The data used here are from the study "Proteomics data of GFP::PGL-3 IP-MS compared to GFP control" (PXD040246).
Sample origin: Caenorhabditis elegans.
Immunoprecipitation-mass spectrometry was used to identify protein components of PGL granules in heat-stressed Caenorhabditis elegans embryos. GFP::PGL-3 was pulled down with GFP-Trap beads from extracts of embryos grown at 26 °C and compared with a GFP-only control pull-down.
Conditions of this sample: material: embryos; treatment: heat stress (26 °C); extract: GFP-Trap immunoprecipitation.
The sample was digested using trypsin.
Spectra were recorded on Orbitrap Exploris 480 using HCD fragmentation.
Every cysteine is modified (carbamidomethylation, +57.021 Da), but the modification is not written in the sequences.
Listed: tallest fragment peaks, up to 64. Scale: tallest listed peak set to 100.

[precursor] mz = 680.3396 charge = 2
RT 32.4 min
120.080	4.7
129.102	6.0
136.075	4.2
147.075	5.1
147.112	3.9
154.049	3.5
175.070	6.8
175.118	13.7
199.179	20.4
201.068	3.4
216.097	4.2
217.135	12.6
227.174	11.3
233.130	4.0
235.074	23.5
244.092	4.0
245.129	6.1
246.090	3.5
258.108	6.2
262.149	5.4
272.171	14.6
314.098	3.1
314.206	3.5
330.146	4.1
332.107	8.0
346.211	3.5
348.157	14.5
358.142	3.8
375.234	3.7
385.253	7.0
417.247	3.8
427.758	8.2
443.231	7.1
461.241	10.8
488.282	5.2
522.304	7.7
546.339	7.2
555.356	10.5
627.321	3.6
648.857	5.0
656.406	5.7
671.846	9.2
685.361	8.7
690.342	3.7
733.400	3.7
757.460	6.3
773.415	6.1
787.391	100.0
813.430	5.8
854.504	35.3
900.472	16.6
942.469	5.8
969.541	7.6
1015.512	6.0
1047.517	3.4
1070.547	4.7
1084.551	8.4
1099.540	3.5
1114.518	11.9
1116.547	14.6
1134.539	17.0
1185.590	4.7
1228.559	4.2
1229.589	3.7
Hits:
1) SSTDDPTTGIIPR	0.99
Formula: C56H94N16O23
Monoisotopic mass: 1358.6678 Da
Share of listed intensity explained: 26%
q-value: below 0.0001
Order taken from the database: G9-I10
Labelled peaks: 147.075 a2; 175.070 b2; 175.118 y1; 258.108 b3-H2O; 272.171 y2; 314.098 TDD-H2O internal; 332.107 TDD internal; 385.253 y3; 427.758 y8^2; 555.356 y5; 656.406 y6; 757.460 y7; 854.504 y8; 969.541 y9; 1084.551 y10; 1185.590 y11